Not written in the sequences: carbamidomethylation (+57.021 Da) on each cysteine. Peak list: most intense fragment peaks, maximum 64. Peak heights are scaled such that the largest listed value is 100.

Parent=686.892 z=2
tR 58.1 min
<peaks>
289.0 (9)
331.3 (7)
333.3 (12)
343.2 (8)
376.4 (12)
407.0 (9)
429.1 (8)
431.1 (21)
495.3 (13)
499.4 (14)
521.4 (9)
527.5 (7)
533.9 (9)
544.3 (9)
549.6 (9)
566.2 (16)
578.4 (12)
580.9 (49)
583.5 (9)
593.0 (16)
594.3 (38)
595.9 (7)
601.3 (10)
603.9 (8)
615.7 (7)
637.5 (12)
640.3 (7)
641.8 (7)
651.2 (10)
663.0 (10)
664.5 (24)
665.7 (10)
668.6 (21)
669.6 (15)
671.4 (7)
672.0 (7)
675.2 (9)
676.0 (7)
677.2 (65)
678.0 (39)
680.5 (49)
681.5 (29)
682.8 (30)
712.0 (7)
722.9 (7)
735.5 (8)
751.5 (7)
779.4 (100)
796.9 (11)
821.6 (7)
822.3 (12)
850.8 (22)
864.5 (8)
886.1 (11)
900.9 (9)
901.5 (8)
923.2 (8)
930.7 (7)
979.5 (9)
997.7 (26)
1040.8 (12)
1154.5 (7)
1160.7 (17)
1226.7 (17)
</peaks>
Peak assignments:
333.3	y2 +WK
583.5	y4 +HL
682.8	y5 +V
779.4	y6 +P
850.8	y7 +A
997.7	y8 +F
499.4	y8^2
1160.7	y9 +Y
580.9	y9^2
637.5	y10^2 +L
376.4	b3 +VLY
594.3	b5 +FA
1040.8	b9
1226.7	b10 +W
495.3	a4
678.0	parent-H2O^2
Interpretation: VLYFAPVHLWK
Confidence in the match: high
Mods: none; Elemental formula: C71H101N15O13; Bonds covered: 9 of 10; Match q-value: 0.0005; Residues the ladder does not order: H8-L9

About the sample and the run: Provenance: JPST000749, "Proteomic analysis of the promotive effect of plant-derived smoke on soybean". Sample conditions: organism: Glycine max (soybean). Cleavage enzyme: trypsin. Instrument = LTQ Orbitrap. Fragment tolerance: 0.5 m/z.